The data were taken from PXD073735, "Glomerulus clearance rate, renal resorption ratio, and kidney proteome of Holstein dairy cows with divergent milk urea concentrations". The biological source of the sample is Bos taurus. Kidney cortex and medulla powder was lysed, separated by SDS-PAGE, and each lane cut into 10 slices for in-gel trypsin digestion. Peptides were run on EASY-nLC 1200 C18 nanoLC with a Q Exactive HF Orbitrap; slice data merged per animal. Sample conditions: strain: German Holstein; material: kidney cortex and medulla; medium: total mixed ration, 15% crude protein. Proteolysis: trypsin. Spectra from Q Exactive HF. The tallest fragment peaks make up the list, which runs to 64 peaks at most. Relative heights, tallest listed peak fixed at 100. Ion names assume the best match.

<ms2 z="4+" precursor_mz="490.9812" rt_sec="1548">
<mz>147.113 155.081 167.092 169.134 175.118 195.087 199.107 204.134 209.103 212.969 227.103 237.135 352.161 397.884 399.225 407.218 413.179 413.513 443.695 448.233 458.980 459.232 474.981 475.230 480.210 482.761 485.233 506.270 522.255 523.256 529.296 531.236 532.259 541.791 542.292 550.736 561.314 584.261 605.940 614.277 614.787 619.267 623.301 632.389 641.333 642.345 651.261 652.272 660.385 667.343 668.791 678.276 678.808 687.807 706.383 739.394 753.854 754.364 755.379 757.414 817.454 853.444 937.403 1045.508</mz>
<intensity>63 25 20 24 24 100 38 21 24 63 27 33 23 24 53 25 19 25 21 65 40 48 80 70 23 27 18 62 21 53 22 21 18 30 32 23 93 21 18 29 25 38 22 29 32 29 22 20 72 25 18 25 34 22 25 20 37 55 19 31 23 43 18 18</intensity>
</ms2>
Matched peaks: y1 +K = 147.11 | y3²⁺ +AD = 167.09 | y4 +M[Oxidation] = 480.21 | y11²⁺ = 651.26 | b2 +HG = 195.09 | b5 +PVG = 448.23 | b6 +L = 561.31 | b7 +V = 660.39 | b8²⁺ +H = 399.23 | b10²⁺ +VD = 506.27 | b11²⁺ +A = 541.79 | b12³⁺ +H = 407.22 | y6-CH4SO = 678.28 | y11-CH4SO²⁺ = 619.27 | a7 = 632.39 | prec-CH4SO⁴⁺ = 474.98 | HVD internal = 352.16 | prec-CH4SO⁴⁺ 13C = 475.23 | b11²⁺ 13C = 542.29
Assignment: HGPVGLVHVDAHM[Oxidation]DM[Oxidation]ADK
How sure: confident
Modifications: oxidation on M13 and oxidation on M15 | Elemental formula: C82H129N25O27S2 | Calculated mass: 1959.8931 Da | Precursor mass error: +1.3 ppm | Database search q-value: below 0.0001 | Observed mass: 1959.896 Da